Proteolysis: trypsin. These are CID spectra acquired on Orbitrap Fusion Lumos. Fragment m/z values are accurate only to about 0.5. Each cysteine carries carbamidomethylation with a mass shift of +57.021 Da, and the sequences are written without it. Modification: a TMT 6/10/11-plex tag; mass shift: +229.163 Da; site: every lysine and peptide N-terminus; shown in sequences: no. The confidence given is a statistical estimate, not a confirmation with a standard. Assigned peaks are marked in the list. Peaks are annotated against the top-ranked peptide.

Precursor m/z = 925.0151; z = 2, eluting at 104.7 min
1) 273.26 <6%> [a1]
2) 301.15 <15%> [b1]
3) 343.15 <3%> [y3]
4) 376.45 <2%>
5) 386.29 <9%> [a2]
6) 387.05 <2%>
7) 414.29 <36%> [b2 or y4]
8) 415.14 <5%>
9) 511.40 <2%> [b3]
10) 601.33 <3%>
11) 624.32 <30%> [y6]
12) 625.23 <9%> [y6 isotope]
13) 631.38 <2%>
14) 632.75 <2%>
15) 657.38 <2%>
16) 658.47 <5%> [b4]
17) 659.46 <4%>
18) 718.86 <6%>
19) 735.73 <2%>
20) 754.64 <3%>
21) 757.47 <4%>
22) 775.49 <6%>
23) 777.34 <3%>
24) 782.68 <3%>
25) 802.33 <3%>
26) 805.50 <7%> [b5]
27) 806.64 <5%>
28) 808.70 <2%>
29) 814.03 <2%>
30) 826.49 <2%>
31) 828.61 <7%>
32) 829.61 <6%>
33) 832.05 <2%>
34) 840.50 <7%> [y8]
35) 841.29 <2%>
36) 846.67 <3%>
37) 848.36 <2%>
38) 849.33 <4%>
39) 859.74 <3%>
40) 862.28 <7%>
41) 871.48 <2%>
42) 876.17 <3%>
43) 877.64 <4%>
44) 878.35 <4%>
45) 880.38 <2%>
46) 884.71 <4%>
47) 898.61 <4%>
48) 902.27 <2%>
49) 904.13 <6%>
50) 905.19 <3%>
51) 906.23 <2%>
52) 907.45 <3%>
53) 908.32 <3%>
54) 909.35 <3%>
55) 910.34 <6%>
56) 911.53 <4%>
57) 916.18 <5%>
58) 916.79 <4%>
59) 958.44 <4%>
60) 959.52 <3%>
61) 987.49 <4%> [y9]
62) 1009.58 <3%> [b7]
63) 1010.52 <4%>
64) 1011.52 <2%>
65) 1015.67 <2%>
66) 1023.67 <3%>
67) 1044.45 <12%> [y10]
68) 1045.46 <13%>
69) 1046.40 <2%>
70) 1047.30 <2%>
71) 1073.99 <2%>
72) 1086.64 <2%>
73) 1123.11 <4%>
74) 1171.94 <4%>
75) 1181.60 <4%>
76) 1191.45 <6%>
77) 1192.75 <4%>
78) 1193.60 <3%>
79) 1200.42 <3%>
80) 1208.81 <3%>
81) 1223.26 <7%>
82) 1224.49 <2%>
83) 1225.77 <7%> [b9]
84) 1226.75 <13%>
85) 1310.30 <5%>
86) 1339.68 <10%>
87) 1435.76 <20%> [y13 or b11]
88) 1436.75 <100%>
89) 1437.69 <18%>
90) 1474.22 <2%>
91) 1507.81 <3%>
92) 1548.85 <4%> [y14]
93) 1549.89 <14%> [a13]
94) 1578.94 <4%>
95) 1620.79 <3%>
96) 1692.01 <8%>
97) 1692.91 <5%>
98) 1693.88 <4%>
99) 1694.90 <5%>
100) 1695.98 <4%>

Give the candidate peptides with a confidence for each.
{"ALPFFGFSEPLAAPR": "99%"}

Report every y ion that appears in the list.
y3, y6, y8, y9, y10 and y14.

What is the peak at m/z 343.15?
It is y3 at m/z 343.15: the last 3 residues (APR), charge 1+.